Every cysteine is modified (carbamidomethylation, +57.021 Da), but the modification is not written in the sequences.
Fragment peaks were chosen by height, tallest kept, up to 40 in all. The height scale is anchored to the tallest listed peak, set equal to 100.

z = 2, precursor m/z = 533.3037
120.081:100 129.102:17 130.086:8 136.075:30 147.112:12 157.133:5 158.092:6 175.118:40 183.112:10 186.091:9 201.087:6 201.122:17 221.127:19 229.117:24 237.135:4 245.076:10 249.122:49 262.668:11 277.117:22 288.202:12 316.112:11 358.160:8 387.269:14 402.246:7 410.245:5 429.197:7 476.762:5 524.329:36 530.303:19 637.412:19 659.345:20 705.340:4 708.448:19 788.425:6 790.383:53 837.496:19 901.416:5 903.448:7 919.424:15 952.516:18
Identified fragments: 158.092 -> y1-NH3, 175.118 -> y1, 201.122 -> a2, 229.117 -> b2, 262.668 -> y4++, 288.202 -> y2, 316.112 -> int(DEA), 358.160 -> b3, 387.269 -> y3, 410.245 -> y7-H2O++, 429.197 -> b4, 476.762 -> y8++, 524.329 -> y4, 637.412 -> y5, 708.448 -> y6, 837.496 -> y7, 952.516 -> y8
Likeliest peptide: LDEAIHVLR (confident)
Molecular formula: C47H80N14O14 | Calculated mass: 1064.5978 Da | Error: -4.7 ppm | Cleavages seen: 8 of 8 | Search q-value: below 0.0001 | Protein's organism: Mus musculus | Order not shown by the fragments: none
Probable second peptide in the scan: FEMEQNLR [z=2] - 277.117 -> b2, 402.246 -> y3, 530.303 -> y4, 659.345 -> y5, 790.383 -> y6, 919.424 -> y7

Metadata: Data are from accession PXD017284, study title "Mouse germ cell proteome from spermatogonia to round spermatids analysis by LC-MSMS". The biological source of the sample is Mus musculus. For digestion, trypsin was used. MS/MS on Q Exactive HF, fragmentation by HCD.